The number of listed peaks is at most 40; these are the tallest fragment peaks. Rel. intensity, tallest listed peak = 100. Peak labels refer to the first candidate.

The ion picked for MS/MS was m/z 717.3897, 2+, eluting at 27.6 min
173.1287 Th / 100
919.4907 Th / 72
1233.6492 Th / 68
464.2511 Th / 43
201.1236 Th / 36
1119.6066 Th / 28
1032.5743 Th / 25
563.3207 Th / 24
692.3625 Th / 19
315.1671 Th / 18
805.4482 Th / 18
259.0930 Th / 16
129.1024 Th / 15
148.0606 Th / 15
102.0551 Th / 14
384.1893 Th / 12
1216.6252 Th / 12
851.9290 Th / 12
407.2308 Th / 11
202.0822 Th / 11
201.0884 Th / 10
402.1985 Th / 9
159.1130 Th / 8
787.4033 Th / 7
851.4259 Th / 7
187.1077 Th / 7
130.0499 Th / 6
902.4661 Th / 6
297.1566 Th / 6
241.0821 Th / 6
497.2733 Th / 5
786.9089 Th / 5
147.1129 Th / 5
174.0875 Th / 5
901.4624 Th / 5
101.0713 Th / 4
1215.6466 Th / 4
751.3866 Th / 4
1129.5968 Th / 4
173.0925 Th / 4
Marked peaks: 102.0551 = immonium E; 129.1024 = y1-H2O; 147.1129 = y1; 173.1287 = a2; 174.0875 = NS-CO internal; 201.1236 = b2; 202.0822 = NS internal; 297.1566 = b3-H2O; 315.1671 = b3; 384.1893 = b4-H2O; 402.1985 = b4; 407.2308 = y3; 464.2511 = y4; 497.2733 = b5-H2O; 563.3207 = y5; 692.3625 = y6; 805.4482 = y7; 902.4661 = y8-NH3; 919.4907 = y8; 1032.5743 = y9; 1119.6066 = y10; 1215.6466 = y11-H2O; 1216.6252 = y11-NH3; 1233.6492 = y11
Leading candidate: TVNSINLEVGPYK (confident, 99%)
Modified residues: none | Elemental formula: C64H104N16O21 | Calculated monoisotopic mass: 1432.7562 Da | Error: +6.0 ppm | Bonds covered: 10 of 12 | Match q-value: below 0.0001

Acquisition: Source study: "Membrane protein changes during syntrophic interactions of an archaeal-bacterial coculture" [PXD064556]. Species listed for the study: Nitratidesulfovibrio vulgaris str. Hildenborough and Methanococcus maripaludis S2. Proteins were cut into peptides with trypsin. The spectra come from Orbitrap Exploris 480, and fragmentation was by HCD.